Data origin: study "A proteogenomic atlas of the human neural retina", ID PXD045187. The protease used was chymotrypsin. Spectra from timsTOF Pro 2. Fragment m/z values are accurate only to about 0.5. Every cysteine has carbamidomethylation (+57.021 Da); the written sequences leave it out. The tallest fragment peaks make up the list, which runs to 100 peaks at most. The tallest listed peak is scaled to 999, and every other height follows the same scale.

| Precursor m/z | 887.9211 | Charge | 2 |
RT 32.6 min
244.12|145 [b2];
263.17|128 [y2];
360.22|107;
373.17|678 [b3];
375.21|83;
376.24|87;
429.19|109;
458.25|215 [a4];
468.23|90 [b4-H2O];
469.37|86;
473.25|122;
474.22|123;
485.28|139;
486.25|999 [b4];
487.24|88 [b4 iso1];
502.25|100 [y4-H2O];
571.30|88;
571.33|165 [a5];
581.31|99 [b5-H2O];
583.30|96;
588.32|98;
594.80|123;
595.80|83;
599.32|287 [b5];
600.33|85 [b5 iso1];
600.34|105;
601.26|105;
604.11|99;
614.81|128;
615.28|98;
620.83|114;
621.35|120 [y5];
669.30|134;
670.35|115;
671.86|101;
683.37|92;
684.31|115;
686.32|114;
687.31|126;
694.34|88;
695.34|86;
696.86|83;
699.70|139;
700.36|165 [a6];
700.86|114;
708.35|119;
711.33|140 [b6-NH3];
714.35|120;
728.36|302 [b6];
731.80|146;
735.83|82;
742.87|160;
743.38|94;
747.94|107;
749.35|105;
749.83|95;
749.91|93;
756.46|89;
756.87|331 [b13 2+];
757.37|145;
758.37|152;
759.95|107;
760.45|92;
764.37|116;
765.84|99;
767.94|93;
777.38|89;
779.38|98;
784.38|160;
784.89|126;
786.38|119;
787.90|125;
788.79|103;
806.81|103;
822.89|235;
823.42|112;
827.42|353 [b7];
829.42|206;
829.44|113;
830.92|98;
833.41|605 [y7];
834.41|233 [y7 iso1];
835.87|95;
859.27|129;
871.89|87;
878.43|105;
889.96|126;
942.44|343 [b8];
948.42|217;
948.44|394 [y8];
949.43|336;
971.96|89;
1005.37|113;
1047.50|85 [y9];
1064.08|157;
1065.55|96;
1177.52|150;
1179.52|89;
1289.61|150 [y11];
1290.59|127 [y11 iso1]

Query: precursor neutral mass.
Take the m/z, subtract 1.00728, multiply what remains by 2, and you get 1773.828 Da.

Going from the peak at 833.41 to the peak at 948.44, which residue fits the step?
Gap of 115.03 observed, consistent with residue mass 115.03 for aspartate (D).

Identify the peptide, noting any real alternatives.
DQEIIEVDPDTKEML - high

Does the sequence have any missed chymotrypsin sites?
None.

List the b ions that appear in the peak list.
b2, b3, b4, b5, b6, b7, b8 and b13.

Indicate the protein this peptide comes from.
Small ribosomal subunit protein eS17 (RPS17, P08708), residues 92 to 106.

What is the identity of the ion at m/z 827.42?
Ion b7 is the peak at m/z 827.42: the first 7 residues (DQEIIEV), charge 1+.